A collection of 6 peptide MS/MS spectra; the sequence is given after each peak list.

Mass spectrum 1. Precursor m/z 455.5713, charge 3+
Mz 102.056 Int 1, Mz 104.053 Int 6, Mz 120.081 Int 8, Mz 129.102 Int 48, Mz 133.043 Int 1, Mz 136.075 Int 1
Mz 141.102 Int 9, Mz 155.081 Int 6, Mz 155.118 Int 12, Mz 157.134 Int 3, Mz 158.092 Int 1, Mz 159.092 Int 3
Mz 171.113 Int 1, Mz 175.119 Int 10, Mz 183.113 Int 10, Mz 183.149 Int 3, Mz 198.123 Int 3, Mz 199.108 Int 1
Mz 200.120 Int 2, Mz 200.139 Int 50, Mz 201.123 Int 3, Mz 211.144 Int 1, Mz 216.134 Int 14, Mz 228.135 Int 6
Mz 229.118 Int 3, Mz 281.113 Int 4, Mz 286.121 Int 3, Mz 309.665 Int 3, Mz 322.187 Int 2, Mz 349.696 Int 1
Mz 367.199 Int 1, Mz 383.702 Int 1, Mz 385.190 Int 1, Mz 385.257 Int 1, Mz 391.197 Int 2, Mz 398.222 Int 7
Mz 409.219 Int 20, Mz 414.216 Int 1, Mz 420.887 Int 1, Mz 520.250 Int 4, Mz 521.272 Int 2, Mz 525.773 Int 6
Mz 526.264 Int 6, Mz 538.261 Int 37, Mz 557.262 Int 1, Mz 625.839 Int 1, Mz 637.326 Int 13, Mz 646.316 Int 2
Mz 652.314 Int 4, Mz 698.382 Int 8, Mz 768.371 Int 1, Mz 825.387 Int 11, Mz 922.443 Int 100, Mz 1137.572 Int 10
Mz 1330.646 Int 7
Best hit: NISKPGMVESFR [firm, 99%]
Peak labels: 102.056 -> imm. E, 104.053 -> imm. M, 120.081 -> imm. F, 155.081 -> PG internal, 158.092 -> y1-NH3, 175.119 -> y1, 183.113 -> IS-H2O internal, 198.123 -> SK-H2O internal, 200.139 -> a2, 201.123 -> IS internal, 216.134 -> SK internal, 228.135 -> b2, 229.118 -> VE internal, 286.121 -> PGM internal, 322.187 -> y2, 385.190 -> PGMV internal, 409.219 -> y3, 414.216 -> KPGM internal, 520.250 -> y4-H2O, 525.773 -> y9++, 538.261 -> y4, 637.326 -> y5, 768.371 -> y6, 825.387 -> y7, 922.443 -> y8, 1137.572 -> y10

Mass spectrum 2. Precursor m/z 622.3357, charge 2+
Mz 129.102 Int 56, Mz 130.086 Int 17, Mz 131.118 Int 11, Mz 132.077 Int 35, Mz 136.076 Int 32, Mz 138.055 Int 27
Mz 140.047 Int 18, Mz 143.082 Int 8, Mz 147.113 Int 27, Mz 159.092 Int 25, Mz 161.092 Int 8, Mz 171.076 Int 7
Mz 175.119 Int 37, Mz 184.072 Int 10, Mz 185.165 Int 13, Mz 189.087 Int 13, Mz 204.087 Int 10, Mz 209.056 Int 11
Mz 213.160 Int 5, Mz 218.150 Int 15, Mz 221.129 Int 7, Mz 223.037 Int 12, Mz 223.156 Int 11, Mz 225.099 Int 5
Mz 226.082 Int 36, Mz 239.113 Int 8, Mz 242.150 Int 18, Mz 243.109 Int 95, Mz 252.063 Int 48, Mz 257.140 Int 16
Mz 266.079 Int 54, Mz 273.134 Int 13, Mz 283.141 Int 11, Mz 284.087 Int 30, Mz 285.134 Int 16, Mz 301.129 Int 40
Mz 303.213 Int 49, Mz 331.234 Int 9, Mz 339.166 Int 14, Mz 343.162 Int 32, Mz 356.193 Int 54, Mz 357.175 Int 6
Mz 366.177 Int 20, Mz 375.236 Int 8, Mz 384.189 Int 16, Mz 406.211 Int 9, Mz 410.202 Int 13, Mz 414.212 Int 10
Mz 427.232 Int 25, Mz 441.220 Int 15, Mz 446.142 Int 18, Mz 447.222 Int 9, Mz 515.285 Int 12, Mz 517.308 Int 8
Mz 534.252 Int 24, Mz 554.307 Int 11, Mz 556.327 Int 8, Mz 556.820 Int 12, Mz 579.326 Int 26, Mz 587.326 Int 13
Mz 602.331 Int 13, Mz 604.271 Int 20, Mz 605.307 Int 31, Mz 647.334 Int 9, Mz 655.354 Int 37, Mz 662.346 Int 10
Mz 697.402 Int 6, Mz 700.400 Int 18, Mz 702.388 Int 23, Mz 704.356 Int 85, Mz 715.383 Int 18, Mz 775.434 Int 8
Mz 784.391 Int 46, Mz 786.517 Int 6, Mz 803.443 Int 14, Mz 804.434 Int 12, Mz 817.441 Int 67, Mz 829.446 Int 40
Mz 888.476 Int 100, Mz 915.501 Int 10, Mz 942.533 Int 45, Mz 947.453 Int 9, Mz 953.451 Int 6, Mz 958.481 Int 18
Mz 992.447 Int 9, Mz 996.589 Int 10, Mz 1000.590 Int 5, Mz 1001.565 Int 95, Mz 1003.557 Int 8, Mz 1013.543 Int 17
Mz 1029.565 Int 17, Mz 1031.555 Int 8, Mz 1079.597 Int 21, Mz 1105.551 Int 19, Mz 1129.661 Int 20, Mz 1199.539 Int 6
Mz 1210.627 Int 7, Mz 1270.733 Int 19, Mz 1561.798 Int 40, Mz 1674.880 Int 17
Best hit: NQLALGLSNGEK [firm, 99%]
Peak labels: 129.102 -> y1-H2O, 130.086 -> y1-NH3, 147.113 -> y1, 225.099 -> b2-H2O, 226.082 -> b2-NH3, 242.150 -> ALG internal, 243.109 -> b2, 339.166 -> b3-NH3, 356.193 -> b3, 410.202 -> b4-NH3, 427.232 -> b4, 447.222 -> y4, 534.252 -> y5, 579.326 -> b6-H2O, 647.334 -> y6, 704.356 -> y7, 817.441 -> y8, 888.476 -> y9, 1001.565 -> y10

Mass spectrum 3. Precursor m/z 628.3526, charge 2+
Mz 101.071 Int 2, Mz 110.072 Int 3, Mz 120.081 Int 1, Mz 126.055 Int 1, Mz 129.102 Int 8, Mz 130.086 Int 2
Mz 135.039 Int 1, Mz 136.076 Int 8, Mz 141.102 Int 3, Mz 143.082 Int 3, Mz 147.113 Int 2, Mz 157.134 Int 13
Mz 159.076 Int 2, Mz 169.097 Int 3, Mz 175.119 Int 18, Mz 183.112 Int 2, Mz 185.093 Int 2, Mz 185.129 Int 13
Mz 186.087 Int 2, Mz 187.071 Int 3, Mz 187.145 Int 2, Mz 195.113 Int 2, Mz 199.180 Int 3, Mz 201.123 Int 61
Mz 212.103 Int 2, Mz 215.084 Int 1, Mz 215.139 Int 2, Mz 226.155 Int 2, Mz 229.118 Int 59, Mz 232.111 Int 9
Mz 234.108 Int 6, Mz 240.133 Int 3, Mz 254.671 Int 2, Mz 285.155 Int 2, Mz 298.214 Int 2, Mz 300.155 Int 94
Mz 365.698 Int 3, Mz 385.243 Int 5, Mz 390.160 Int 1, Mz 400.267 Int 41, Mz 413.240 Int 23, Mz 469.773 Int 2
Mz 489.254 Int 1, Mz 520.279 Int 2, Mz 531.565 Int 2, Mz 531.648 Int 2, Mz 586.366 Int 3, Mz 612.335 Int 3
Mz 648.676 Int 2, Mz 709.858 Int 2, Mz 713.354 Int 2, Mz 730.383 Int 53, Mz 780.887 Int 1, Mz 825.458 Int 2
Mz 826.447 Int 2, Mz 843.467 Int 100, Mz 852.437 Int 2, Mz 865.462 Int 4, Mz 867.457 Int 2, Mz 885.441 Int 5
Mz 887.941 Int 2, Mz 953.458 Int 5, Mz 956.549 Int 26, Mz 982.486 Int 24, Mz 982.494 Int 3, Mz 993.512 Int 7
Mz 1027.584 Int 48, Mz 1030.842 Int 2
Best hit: DIAILTNDPKR [firm, 99%]
Peak labels: 157.134 -> IA-CO internal, 175.119 -> y1, 185.129 -> IA internal, 187.145 -> LT-CO internal, 201.123 -> a2, 215.139 -> LT internal, 226.155 -> PK internal, 229.118 -> b2, 298.214 -> IAI internal, 300.155 -> b3, 365.698 -> y6++, 385.243 -> a4, 400.267 -> y3, 413.240 -> b4, 469.773 -> y8-H2O++, 713.354 -> y6-NH3, 730.383 -> y6, 825.458 -> y7-H2O, 826.447 -> y7-NH3, 843.467 -> y7, 956.549 -> y8, 1027.584 -> y9

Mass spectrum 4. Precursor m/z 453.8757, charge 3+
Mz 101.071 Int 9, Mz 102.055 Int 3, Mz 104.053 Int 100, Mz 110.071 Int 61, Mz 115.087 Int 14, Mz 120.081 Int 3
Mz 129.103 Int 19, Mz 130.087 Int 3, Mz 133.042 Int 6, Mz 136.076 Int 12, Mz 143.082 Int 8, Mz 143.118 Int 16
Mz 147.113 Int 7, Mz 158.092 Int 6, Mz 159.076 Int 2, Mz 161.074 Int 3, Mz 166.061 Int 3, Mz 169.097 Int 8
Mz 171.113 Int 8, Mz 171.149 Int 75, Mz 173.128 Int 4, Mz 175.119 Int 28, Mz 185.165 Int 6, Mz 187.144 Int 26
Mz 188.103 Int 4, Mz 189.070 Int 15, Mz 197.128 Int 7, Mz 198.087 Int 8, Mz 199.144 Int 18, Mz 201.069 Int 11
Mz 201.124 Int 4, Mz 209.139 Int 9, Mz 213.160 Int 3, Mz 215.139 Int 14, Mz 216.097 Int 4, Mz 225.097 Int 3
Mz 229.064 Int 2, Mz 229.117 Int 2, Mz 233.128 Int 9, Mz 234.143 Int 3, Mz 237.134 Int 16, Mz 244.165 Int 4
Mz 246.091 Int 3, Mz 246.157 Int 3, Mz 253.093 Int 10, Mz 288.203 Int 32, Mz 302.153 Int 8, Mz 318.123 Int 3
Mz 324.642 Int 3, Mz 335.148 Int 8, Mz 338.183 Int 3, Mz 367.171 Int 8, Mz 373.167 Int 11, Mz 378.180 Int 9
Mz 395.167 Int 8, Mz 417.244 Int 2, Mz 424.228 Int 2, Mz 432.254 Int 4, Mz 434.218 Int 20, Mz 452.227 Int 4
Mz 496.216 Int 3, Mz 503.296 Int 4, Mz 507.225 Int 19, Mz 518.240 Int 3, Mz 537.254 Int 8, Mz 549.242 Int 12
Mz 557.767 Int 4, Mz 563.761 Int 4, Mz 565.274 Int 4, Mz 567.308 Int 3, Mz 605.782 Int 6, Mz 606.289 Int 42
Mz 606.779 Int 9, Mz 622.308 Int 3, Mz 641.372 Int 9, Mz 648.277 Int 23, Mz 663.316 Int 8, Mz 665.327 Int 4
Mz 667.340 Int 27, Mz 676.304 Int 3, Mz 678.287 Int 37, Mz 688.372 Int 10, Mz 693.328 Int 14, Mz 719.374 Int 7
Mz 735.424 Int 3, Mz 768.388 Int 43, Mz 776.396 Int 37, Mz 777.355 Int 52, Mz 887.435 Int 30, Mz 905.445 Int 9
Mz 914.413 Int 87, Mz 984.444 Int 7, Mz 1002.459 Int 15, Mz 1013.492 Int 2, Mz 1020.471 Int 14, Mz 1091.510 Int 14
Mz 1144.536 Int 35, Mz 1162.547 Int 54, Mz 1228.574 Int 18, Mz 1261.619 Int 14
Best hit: MNTVHVEDVC[Carbamidomethyl]R [firm, 99%]
Peak labels: 102.055 -> imm. E, 104.053 -> imm. M, 110.071 -> imm. H, 133.042 -> imm. C(cam), 158.092 -> y1-NH3, 175.119 -> y1, 229.064 -> b2-NH3, 246.091 -> b2, 318.123 -> y2-NH3, 335.148 -> y2, 338.183 -> TVH internal, 434.218 -> y3, 452.227 -> NTVH internal, 549.242 -> y4, 557.767 -> y9++, 605.782 -> y10-H2O++, 678.287 -> y5, 777.355 -> y6, 914.413 -> y7, 1013.492 -> y8, 1228.574 -> y10

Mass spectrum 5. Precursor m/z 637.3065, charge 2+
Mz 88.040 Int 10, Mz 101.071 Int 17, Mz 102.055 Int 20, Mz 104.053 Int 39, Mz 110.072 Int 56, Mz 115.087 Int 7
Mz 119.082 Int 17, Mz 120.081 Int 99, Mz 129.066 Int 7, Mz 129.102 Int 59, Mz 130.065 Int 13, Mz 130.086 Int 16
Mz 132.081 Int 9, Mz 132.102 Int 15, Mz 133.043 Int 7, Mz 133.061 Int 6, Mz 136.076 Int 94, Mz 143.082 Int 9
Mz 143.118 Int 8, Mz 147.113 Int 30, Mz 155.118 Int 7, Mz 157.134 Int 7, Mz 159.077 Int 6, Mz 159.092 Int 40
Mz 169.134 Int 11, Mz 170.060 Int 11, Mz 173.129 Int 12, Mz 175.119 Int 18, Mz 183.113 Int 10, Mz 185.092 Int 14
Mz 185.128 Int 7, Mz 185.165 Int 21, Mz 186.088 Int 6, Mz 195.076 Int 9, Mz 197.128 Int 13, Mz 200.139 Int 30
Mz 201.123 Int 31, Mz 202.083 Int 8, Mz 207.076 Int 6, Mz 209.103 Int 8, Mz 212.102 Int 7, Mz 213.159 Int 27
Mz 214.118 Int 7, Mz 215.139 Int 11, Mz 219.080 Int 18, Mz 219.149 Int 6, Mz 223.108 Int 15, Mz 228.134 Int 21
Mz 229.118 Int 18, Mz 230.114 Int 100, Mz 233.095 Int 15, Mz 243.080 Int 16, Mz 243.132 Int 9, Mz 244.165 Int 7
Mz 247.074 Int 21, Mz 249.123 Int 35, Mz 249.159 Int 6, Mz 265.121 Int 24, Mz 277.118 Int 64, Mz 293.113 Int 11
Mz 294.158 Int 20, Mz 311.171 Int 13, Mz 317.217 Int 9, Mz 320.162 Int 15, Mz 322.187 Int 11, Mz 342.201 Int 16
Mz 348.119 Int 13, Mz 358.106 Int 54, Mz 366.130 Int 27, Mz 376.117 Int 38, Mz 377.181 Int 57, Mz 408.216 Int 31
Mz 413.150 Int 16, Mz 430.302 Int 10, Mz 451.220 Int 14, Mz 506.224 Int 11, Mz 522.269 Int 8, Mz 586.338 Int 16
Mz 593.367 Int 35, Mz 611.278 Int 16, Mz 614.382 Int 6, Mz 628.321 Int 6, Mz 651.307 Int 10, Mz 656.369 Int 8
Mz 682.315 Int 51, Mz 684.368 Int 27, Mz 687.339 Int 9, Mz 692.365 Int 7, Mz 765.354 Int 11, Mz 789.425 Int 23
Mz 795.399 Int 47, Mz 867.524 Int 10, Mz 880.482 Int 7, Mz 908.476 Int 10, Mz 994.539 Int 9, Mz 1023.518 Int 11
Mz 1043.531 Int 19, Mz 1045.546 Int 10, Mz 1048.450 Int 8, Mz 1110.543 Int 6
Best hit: YSDILASDFSR [firm, 99%]
Peak labels: 88.040 -> imm. D, 120.081 -> imm. F, 136.076 -> imm. Y, 175.119 -> y1, 223.108 -> a2, 233.095 -> b2-H2O, 342.201 -> DIL internal, 348.119 -> b3-H2O, 366.130 -> b3, 611.278 -> y5, 682.315 -> y6, 795.399 -> y7, 908.476 -> y8, 1023.518 -> y9, 1110.543 -> y10

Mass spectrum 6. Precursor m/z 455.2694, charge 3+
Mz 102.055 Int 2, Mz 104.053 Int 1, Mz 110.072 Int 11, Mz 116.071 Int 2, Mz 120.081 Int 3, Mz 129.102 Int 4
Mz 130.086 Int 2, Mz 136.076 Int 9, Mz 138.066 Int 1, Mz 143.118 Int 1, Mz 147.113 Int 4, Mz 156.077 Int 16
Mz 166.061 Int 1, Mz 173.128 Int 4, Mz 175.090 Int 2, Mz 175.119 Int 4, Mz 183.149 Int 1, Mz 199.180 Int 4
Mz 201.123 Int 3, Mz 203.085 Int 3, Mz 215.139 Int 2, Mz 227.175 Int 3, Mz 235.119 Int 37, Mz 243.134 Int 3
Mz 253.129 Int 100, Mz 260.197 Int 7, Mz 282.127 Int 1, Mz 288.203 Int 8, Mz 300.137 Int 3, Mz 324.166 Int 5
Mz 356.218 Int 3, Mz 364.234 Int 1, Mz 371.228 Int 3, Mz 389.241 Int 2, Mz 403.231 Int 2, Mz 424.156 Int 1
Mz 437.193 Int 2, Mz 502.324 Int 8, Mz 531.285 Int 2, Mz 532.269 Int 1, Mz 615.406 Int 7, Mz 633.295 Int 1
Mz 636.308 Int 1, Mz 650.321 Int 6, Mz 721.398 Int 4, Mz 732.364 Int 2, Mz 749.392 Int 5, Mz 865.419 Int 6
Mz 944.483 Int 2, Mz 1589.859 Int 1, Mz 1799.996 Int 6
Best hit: LIHNDGVILELK [firm, 99%]
Peak labels: 102.055 -> imm. E, 110.072 -> imm. H, 129.102 -> y1-H2O, 130.086 -> y1-NH3, 147.113 -> y1, 199.180 -> a2, 227.175 -> b2, 260.197 -> y2, 356.218 -> ILE internal, 364.234 -> b3, 371.228 -> y3-H2O, 389.241 -> y3, 424.156 -> HNDG internal, 502.324 -> y4, 615.406 -> y5, 633.295 -> b6-NH3, 650.321 -> b6, 721.398 -> a7, 732.364 -> b7-NH3, 749.392 -> b7

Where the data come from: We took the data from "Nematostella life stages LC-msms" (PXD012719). organism=Nematostella vectensis. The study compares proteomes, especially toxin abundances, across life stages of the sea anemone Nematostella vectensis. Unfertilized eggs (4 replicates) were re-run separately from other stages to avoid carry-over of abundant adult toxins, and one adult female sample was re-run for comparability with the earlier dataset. The peptides result from digestion with trypsin. Instrument | Q Exactive. The software merged each recognised isotope cluster into one peak at charge 1.